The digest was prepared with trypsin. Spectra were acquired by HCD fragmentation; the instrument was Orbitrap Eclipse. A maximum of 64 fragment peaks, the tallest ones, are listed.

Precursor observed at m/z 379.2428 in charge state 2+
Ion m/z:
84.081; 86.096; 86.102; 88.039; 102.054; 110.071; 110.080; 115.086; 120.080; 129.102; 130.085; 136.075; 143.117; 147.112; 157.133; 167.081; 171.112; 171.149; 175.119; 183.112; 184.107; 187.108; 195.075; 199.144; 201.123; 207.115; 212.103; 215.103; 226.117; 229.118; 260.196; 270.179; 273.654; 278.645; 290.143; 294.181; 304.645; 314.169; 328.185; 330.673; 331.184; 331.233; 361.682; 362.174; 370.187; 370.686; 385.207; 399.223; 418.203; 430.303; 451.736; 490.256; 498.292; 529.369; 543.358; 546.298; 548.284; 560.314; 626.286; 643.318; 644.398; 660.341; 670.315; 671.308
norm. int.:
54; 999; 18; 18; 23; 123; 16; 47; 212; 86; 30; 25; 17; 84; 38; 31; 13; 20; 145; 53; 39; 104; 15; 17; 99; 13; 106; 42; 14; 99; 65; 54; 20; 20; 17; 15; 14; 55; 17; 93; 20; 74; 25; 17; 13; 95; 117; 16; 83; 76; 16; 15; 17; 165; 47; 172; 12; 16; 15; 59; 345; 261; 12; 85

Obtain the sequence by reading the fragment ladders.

The precursor ion (m/z 379.2428, charge 2+) has a neutral mass of 756.471 Da.

y ions in order from the C-terminus, measured from water plus a proton (19.018):
y1 147.112: +128.094 = K
y2 260.196: +113.084 = L/I
y3 331.233: +71.037 = A
y4 430.303: +99.070 = V
y5 529.369: +99.066 = V
y6 644.398: +115.029 = D
From the final y ion to the full peptide (MH+): 113.08 = L/I

b ions in order from the N-terminus, measured from a proton (1.007):
b2 229.118: +228.111 = a gap consistent with D + L/I, or E + V, or M + P
b3 328.185: +99.067 = V
b5 498.292: +170.107 = a gap consistent with A + V, or G + L/I
Final b -> MH+ less water: 241.18 = a gap consistent with K + L/I

IDVVAIK matches; calculated mass 756.475 Da. Note that the steps do not separate L from I.

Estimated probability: 99%
Peak assignments:
ion	m/z
y1	147.112
y2	260.196
y3	331.233
y4	430.303
y5	529.369
y6	644.398
b2	229.118
b3	328.185
b5	498.292
y1-H2O	129.102
y1-NH3	130.085
a2	201.123
int(VA-CO)	143.117
int(VA)	171.112
int(VV-CO)	171.149
int(DV-CO)	187.108
int(VV)	199.144
int(DV)	215.103
int(VVA)	270.179
int(DVV)	314.169
int(DVVA)	385.207
imm. K-NH3	84.081
imm. L/I	86.096
imm. D	88.039